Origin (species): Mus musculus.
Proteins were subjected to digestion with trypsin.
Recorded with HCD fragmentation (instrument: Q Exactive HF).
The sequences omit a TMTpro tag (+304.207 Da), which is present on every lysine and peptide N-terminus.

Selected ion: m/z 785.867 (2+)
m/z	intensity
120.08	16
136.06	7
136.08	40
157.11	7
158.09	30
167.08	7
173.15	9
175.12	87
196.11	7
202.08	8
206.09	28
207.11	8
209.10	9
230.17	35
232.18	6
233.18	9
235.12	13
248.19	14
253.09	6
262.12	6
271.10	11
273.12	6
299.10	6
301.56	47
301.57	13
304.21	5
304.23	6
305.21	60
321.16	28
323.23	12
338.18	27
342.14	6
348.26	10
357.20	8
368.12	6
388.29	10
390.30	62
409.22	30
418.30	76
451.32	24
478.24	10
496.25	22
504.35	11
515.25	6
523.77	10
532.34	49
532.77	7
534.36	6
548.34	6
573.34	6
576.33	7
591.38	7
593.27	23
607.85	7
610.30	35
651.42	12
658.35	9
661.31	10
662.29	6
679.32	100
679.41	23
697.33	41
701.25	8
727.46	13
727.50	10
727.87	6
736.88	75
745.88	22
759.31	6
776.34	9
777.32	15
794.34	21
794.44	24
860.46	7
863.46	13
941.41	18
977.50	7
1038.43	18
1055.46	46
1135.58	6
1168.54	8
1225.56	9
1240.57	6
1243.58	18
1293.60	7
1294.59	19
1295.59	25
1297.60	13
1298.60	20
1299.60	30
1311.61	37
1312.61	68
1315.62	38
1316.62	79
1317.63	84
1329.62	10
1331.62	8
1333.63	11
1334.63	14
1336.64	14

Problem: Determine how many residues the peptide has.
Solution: 10 residues in total.

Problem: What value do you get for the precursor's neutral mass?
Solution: Multiplying (m/z − 1.00728) by 2 gives a neutral mass of 1569.719 Da.

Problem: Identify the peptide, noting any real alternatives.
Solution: INFDS[Phospho]NSAYR (secure)

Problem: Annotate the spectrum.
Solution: 175.12 [y1]; 338.18 [y2]; 409.22 [y3]; 496.25 [y4]; 610.30 [y5]; 418.30 [b1]; 532.34 [b2]; 679.41 [b3]; 794.44 [b4]; 157.11 [y1-H2O]; 158.09 [y1-NH3]; 321.16 [y2-NH3]; 478.24 [y4-H2O]; 593.27 [y5-NH3]; 679.32 [y6-H3PO4]; 794.34 [y7-H3PO4]; 941.41 [y8-H3PO4]; 1055.46 [y9-H3PO4]; 863.46 [b5-H3PO4]; 977.50 [b6-H3PO4]; 1135.58 [b8-H3PO4]; 390.30 [a1]; 504.35 [a2]; 651.42 [a3]; 736.88 [prec-H3PO4 2+]; 202.08 [internal NS]; 262.12 [internal NF]; 273.12 [internal NSA]; 120.08 [imm(F)]; 136.08 [imm(Y)]; 305.21 [whole tag]

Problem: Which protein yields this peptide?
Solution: Succinate--CoA ligase [ADP-forming] subunit beta, mitochondrial (Sucla2, Q9Z2I9), residues 275 to 284.

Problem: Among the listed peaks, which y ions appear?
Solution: y1, y2, y3, y4 and y5.

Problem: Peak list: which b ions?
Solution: b1, b2, b3 and b4.

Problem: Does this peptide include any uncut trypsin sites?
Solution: No, none.